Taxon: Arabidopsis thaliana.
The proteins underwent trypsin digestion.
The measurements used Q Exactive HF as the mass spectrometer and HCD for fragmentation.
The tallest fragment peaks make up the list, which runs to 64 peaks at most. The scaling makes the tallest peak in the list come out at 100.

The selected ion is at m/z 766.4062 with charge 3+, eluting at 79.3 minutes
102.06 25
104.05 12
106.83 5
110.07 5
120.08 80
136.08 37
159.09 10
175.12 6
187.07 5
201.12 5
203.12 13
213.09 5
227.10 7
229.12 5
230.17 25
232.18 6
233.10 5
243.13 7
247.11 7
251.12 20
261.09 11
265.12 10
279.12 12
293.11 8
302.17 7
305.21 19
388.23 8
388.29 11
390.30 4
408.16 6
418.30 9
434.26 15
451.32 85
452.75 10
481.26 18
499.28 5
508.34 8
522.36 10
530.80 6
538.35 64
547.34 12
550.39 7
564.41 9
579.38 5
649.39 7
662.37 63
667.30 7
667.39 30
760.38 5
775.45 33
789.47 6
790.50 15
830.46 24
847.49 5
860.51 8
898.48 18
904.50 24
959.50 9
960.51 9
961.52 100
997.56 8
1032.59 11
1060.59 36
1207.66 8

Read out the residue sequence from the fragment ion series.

Neutral precursor mass: 2296.197 Da, from m/z 766.4062 at charge 3+.

y fragments, read from the C-terminus, starting with one water and one proton (19.018):
y1 451.32: +432.30 = K(+304.21)
y2 538.35: +87.03 = S
y3 667.39: +129.04 = E
y4 830.46: +163.07 = Y
y5 959.50: +129.04 = E
From the last y ion up to MH+: 1337.70 = an unread stretch

b ladder as read from the N-terminus, with a proton (1.007) as the base:
b1 434.26: +433.25 = E with the terminal +304.21
b2 547.34: +113.08 = L/I
b3 662.37: +115.03 = D
b4 775.45: +113.08 = L/I
b5 904.50: +129.05 = E
b6 961.52: +57.02 = G
b7 1060.59: +99.07 = V
b8 1207.66: +147.07 = F

Between the cleavages of b 1207.66 and y 959.50, by the precursor mass: 131.05 = M

Record: peptide (tmtpro)-ELDLEGVFMEYESK(tmtpro), matched; mass 2296.179 Da, calculated. These steps cannot tell L from I.

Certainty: good, 90%
Marked peaks:
102.06: immonium E
104.05: immonium M
120.08: immonium F
136.08: immonium Y
187.07: int EG
201.12: int LD-CO
229.12: int LD
233.10: int ME-CO
243.13: int LE
251.12: int FM-CO
261.09: int ME
265.12: int EY-CO
279.12: int FM
293.11: int EY
305.21: cleaved tag
408.16: int FME
434.26: b_1
451.32: y_1
538.35: y_2
547.34: b_2
649.39: y_3-H2O
662.37: b_3
667.39: y_3
775.45: b_4
830.46: y_4
904.50: b_5
959.50: y_5
960.51: y_5 13C
961.52: b_6
1032.59: a_7
1060.59: b_7
1207.66: b_8